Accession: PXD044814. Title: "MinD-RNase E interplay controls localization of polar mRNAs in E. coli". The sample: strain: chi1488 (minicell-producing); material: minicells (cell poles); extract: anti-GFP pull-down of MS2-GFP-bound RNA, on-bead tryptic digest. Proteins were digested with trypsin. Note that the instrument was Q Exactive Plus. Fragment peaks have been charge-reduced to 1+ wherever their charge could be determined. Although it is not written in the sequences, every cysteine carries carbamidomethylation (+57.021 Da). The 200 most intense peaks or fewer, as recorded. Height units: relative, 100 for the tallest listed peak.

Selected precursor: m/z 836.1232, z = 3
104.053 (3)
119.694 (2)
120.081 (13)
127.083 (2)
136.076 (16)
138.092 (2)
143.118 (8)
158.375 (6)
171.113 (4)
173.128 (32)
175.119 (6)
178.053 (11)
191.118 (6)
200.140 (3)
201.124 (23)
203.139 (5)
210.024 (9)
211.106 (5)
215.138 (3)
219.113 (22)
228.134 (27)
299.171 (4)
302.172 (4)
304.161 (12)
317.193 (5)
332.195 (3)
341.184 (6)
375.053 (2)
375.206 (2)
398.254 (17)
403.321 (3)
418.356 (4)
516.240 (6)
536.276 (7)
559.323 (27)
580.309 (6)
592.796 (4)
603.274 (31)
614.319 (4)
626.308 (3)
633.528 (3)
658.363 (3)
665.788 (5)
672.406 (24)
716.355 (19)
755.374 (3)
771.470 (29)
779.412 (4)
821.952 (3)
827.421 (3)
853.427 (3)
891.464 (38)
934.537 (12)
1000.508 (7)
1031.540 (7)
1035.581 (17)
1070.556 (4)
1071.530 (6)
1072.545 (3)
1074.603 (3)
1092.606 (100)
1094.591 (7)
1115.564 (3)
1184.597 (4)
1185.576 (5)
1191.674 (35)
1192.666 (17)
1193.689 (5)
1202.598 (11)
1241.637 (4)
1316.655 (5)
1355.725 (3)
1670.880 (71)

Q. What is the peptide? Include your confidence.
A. SITGPAAFIETNIVGTYVLLEAAR 99%

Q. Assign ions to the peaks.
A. 120.08 [imm F], 136.08 [imm Y], 173.13 [a2+], 175.12 [y1+], 191.12 [int. AF-CO], 200.14 [int. NI-CO], 201.12 [b2+], 215.14 [int. IT], 219.11 [int. AF], 228.13 [int. NI], 302.17 [b3+], 317.19 [y3+], 332.20 [int. AFI], 341.18 [b4-H2O+], 559.32 [y5+], 580.31 [b7-H2O+], 672.41 [y6+], 771.47 [y7+], 934.54 [y8+], 1035.58 [y9+], 1070.56 [b11-H2O+], 1074.60 [y20++], 1092.61 [y10+], 1094.59 [y21-NH3++], 1184.60 [b12-H2O+], 1185.58 [b12-NH3+], 1191.67 [y11+], 1202.60 [b12+]

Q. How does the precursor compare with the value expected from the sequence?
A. A theoretical m/z of 836.1232 puts the error at 0.0 ppm.

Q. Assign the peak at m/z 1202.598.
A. The ion at m/z 1202.598 is b12+, corresponding to the first 12 residues (SITGPAAFIETN), charge 1+.

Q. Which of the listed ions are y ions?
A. y1, y3, y5, y6, y7, y8, y9, y10, y11 and y20.